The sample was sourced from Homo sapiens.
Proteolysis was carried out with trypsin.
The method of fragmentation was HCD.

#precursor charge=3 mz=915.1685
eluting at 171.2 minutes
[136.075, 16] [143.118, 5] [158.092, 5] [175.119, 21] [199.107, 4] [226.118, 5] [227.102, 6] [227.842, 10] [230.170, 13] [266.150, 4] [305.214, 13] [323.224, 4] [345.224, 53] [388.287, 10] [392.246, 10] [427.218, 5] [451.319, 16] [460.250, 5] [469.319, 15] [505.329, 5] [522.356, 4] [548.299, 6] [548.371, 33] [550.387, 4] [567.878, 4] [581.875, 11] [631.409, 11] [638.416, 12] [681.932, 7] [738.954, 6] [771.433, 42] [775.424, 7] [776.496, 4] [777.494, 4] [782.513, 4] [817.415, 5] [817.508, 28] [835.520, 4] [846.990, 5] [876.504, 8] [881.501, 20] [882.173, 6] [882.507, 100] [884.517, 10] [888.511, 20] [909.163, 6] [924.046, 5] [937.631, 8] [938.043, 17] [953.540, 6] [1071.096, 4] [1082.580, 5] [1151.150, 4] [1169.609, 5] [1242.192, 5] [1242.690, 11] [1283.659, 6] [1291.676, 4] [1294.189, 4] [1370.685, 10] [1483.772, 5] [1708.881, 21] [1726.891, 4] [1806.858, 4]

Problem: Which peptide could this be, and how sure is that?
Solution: [TMTpro]-SLK[TMTpro]PGALSNSES[Phospho]IPTIDGLR (confidence 99%)

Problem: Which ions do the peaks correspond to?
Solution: y1 at 175.119, y3 at 345.224, y4 at 460.250, y7 at 771.433, y8 at 884.517, y17 at 1806.858, b1 at 392.246, b2 at 505.329, b3 at 937.631, b3²⁺ at 469.319, b6²⁺ at 581.875, b7²⁺ at 638.416, b8²⁺ at 681.932, b9²⁺ at 738.954, b11²⁺ at 846.990, y1-NH3 at 158.092, y9-H3PO4 at 953.540, y10-H3PO4 at 1082.580, y11-H3PO4 at 1169.609, y12-H3PO4 at 1283.659, y13-H3PO4 at 1370.685, y14-H3PO4 at 1483.772, y17-H3PO4 at 1708.881, y18-H3PO4²⁺ at 1071.096, b12-H3PO4²⁺ at 881.501, b13-H3PO4²⁺ at 938.043, b17-H3PO4²⁺ at 1151.150, parent-H3PO4³⁺ at 882.507, parent-H2O³⁺ at 909.163, int. PT at 199.107, int. PGA at 226.118, int. PTID at 427.218, tag ion at 305.214

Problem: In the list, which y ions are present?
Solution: y1, y3, y4, y7, y8 and y17.

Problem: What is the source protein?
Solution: STAM-binding protein (STAMBP, O95630), residues 236 to 255.

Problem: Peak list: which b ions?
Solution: b1, b2, b3, b6, b7, b8, b9 and b11.

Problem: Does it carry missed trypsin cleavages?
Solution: No, none.